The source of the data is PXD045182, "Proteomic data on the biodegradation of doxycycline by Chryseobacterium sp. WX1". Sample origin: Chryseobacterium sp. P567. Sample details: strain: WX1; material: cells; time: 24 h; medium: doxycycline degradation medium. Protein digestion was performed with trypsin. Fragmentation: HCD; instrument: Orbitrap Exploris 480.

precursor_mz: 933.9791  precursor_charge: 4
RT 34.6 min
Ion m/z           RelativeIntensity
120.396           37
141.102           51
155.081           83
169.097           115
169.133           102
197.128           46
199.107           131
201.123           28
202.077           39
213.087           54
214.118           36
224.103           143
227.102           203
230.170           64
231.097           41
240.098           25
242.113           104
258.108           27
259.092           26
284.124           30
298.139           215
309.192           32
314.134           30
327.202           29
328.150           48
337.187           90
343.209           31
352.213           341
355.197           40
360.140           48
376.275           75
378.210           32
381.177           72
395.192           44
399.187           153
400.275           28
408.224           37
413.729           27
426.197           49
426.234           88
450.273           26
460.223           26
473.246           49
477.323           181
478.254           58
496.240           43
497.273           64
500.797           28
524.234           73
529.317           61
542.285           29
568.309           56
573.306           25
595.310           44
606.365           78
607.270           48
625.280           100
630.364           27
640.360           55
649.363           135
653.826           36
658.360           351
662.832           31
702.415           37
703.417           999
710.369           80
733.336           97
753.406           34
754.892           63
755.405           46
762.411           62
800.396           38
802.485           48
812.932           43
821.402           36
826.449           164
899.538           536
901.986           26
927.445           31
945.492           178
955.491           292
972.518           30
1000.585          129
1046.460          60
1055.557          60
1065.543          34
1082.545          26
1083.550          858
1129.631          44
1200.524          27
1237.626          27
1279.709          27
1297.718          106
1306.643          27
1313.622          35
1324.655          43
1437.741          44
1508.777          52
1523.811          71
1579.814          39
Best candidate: (tmt)-GIEEPAEQPGSLAAATEEVTPEPAETPVPETK(tmt)
Match confidence: 99%
Mods: a TMT 6/10/11-plex tag on the N-terminus and a TMT 6/10/11-plex tag on K32
Matched intensity: 82%
Backbone bonds with an ion: 23 of 31
Stretches of unproven order: G1-I2, P9-G10, A15-V19, P21-E22, P23-A24
Assigned peaks:
- internal PA-28, 141.10
- internal PG, 155.08
- internal PA, 169.10
- internal PV-28, 169.13
- internal PV, 197.13
- internal TP, 199.11
- internal SL, 201.12
- internal TE-18, 213.09
- internal AAA, 214.12
- internal PGS-18, 224.10
- internal EP, 227.10
- whole tag, 230.17
- internal TE, 231.10
- internal EQ-18, 240.10
- internal PGS, 242.11
- internal EQ, 258.11
- internal EE, 259.09
- internal EPA, 298.14
- internal LAAA, 327.20
- internal TPE, 328.15
- y4-18^2, 343.21
- y4^2, 352.21
- internal PGSL, 355.20
- internal TEE, 360.14
- y1, 376.28
- internal PEPA, 395.19
- internal PAET, 399.19
- b2, 400.28
- internal PAEQ, 426.20
- internal PGSLA, 426.23
- y6^2, 450.27
- y2, 477.32
- internal PAETP, 496.24
- internal PGSLAA, 497.27
- y7^2, 500.80
- internal PEPAE, 524.23
- b3, 529.32
- internal PAETPV, 595.31
- y3, 606.37
- internal PEPAET, 625.28
- a4, 630.36
- y10^2, 649.36
- b4, 658.36
- y4, 703.42
- y12-18^2, 753.41
- b5, 755.41
- y12^2, 762.41
- y5, 802.49
- y13^2, 812.93
- b6, 826.45
- y6, 899.54
- b7, 955.49
- y7, 1000.59
- a8, 1055.56
- b8-18, 1065.54
- b8, 1083.55
- y8, 1129.63
- b10, 1237.63
- y10-18, 1279.71
- y10, 1297.72
- b11-18, 1306.64
- b11, 1324.66
- b12, 1437.74
- b13, 1508.78
- y12, 1523.81
- b14, 1579.81